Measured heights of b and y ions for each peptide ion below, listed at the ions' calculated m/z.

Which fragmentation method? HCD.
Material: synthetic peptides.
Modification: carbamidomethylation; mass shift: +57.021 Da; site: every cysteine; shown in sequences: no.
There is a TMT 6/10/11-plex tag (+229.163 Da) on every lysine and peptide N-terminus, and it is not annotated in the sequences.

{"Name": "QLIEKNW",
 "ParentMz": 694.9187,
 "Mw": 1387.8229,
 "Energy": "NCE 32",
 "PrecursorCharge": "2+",
 "moz": [358.229, 471.313, 535.852, 584.397, 592.874, 713.440, 805.441, 1031.609],
 "rel_int": [100.0, 100.0, 50.0, 50.0, 100.0, 50.0, 50.0, 50.0],
 "ion": ["b1", "b2", "b5++", "b3", "b6++", "b4", "y4", "y6"]}

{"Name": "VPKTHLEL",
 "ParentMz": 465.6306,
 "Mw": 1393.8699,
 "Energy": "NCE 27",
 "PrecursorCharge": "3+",
 "moz": [132.102, 261.145, 329.239, 374.229, 392.278, 442.802, 511.332, 533.827, 567.874, 632.395],
 "rel_int": [2.3, 3.4, 3.4, 3.4, 4.6, 24.1, 100.0, 3.4, 32.2, 5.7],
 "ion": ["y1", "y2", "b1", "y3", "b3++", "b4++", "b5++", "y7++", "b6++", "b7++"]}

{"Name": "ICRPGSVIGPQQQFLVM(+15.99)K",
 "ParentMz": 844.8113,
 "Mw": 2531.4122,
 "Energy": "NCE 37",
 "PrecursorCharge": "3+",
 "moz": [262.159, 311.693, 330.197, 343.254, 376.276, 407.234, 450.750, 500.284, 503.285, 523.311, 556.826, 585.337, 622.380, 633.858, 659.386, 697.892, 735.464, 761.922, 813.460, 816.971, 825.951, 882.532, 899.485, 900.492, 956.027, 999.561, 1005.561, 1010.591, 1112.645, 1138.649, 1169.666, 1266.719, 1394.778, 1522.836],
 "rel_int": [3.8, 2.5, 6.2, 27.5, 96.2, 2.5, 8.8, 15.0, 6.2, 36.3, 18.8, 31.2, 32.5, 13.7, 17.5, 48.8, 23.8, 70.0, 23.8, 8.8, 100.0, 18.8, 52.5, 42.5, 21.3, 23.8, 13.7, 7.5, 32.5, 6.2, 33.7, 3.8, 12.5, 6.2],
 "ion": ["y2++", "y3++", "b3++", "b1", "y1", "b5++", "b6++", "b7++", "b2", "y2", "b8++", "b9++", "y3", "y8++", "b3", "b11++", "y4", "b12++", "b5", "y12++", "b13++", "y5", "b14++", "b6", "b15++", "b7", "b16++", "y6", "b8", "y7", "b9", "b10", "b11", "b12"]}

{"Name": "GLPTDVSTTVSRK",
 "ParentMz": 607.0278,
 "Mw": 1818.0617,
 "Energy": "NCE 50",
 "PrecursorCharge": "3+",
 "moz": [266.692, 287.192, 359.742, 376.276, 400.276, 410.266, 497.328, 532.377, 553.840, 598.376, 611.354, 619.409, 661.878, 710.404, 713.403, 718.477, 812.472, 819.525, 899.504, 920.573, 1000.551, 1007.605, 1106.673, 1221.700, 1287.699, 1322.748, 1419.800],
 "rel_int": [1.0, 100.0, 2.0, 44.0, 86.0, 1.0, 4.0, 1.0, 6.0, 10.0, 2.0, 3.0, 1.0, 4.0, 87.0, 2.0, 6.0, 4.0, 5.0, 3.0, 2.0, 9.0, 6.0, 4.0, 2.0, 2.0, 1.0],
 "ion": ["y2++", "b1", "y4++", "y1", "b2", "y5++", "b3", "y2", "y8++", "b4", "y9++", "y3", "y10++", "y11++", "b5", "y4", "b6", "y5", "b7", "y6", "b8", "y7", "y8", "y9", "b11", "y10", "y11"]}

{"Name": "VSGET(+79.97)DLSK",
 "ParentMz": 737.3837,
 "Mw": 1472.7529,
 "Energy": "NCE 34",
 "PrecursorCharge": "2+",
 "moz": [329.239, 376.276, 416.271, 463.308, 473.292, 576.392, 602.335, 691.419, 783.349, 898.376, 1011.460, 1058.497, 1145.529],
 "rel_int": [88.0, 54.0, 32.0, 47.0, 14.0, 100.0, 37.0, 55.0, 2.0, 15.0, 4.0, 3.0, 9.0],
 "ion": ["b1", "y1", "b2", "y2", "b3", "y3", "b4", "y4", "b5", "b6", "b7", "y7", "y8"]}